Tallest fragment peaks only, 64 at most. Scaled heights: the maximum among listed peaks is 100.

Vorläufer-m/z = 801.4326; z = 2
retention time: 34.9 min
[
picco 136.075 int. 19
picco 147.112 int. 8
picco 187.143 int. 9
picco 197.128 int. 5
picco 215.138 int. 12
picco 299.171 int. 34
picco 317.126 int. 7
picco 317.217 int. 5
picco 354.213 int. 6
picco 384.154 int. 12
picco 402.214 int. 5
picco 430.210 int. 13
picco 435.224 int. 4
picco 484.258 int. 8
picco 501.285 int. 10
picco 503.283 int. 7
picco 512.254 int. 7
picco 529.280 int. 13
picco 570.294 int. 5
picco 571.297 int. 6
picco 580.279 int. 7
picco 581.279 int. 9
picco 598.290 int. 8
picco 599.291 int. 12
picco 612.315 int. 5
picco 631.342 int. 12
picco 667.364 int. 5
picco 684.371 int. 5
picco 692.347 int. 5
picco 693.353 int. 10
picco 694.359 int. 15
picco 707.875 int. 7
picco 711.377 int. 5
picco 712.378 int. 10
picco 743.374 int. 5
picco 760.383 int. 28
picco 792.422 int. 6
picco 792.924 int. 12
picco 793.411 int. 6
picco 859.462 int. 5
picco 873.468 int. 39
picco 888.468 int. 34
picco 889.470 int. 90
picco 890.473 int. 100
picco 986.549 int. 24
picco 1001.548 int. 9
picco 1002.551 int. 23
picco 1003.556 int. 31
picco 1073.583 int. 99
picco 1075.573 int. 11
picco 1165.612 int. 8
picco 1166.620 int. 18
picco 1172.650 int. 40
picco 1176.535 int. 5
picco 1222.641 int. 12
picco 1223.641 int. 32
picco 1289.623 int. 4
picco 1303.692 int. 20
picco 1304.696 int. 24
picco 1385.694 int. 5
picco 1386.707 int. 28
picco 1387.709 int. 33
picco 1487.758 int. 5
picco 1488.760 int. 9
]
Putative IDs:
- LGQMVSLLEQGQ[+0.9840]AVK: strong
PTMs: deamidation on Q12; Calculated mass: 1600.8494 Da; Precursor error: +0.8 ppm; Share of listed intensity explained: 40%; Protein match: Arginine--tRNA ligase (argS, A0A0D8FYN6); Protein positions: 351-365
Marked peaks: 147.112 is y1, 317.217 is y3, 503.283 is y5, 631.342 is y6, 760.383 is y7, 873.468 is y8, 986.549 is y9, 1073.583 is y10, 1172.650 is y11, 1303.692 is y12, 1488.760 is y14, 299.171 is b3, 430.210 is b4, 529.280 is b5, 512.254 is b5-NH3, 599.291 is b6-NH3, 402.214 is a4, 501.285 is a5, 792.422 is p-H2O++, 792.924 is p-NH3++, 317.126 is internal GQM, 1304.696 is y12 iso1

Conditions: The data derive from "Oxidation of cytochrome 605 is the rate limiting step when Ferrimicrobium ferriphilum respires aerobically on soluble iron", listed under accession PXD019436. This one is from Ferrimicrobium acidiphilum DSM 19497. Sample conditions: strain: DSM 19497; material: cells. Digestion: trypsin. Mass spectrometer Orbitrap Fusion, fragmentation HCD.